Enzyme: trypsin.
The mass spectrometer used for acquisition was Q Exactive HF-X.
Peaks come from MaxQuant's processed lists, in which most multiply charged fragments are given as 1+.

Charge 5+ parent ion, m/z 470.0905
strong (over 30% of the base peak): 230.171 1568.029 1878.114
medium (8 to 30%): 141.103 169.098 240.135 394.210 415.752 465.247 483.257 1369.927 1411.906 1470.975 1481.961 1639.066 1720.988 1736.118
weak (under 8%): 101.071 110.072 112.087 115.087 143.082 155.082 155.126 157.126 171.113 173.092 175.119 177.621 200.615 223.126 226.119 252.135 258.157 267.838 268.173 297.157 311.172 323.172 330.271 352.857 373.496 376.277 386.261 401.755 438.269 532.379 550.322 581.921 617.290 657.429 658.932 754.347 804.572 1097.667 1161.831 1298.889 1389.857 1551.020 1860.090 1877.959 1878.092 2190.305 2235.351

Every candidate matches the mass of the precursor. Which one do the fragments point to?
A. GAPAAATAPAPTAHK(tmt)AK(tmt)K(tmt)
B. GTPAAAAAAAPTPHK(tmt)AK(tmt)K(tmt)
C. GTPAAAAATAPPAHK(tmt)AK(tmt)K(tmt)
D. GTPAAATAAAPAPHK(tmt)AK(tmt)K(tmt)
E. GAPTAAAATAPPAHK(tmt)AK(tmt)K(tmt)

A fits best.

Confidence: 98%
Peaks accounted for: 101.071 a2, 110.072 imm. H, 226.119 b3, 230.171 cleaved tag, 240.135 internal-APA, 297.157 b4, 311.172 internal-APAA, 376.277 y1, 483.257 internal-PAAATA, 804.572 y3, 1161.831 y4, 1298.889 y5, 1369.927 y6, 1470.975 y7, 1568.029 y8, 1639.066 y9, 1736.118 y10